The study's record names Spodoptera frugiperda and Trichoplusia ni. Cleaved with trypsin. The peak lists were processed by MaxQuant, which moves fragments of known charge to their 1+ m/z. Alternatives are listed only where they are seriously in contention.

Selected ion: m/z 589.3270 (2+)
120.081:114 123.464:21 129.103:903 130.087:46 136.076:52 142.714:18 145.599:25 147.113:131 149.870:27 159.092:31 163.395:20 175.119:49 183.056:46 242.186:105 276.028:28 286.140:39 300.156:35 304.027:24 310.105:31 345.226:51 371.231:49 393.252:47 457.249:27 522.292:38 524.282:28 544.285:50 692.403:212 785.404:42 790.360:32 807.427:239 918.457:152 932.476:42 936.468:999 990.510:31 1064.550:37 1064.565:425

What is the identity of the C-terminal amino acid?
The residue is lysine (K).

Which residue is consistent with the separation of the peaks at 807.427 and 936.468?
The observed gap, 129.041, agrees with the residue mass of glutamate (E), 129.043.

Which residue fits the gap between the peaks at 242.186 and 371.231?
Peak-to-peak difference 129.045; matches glutamate (E), residue mass 129.043.

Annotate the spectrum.
147.113 → y1
393.252 → y3
522.292 → y4
692.403 → y6
807.427 → y7
936.468 → y8
1064.565 → y9
242.186 → b2
371.231 → b3
785.404 → b7
932.476 → b8
129.103 → y1-H2O
130.087 → y1-NH3
918.457 → y8-H2O
286.140 → internal N[+0.9840]GL
300.156 → internal GLE
120.081 → immonium F

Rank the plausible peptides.
LKEN[+0.9840]GLEFVK (99%)

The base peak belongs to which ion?
Ion: y8. m/z: 936.468. Corresponds to the last 8 residues (ENGLEFVK), charge 1+.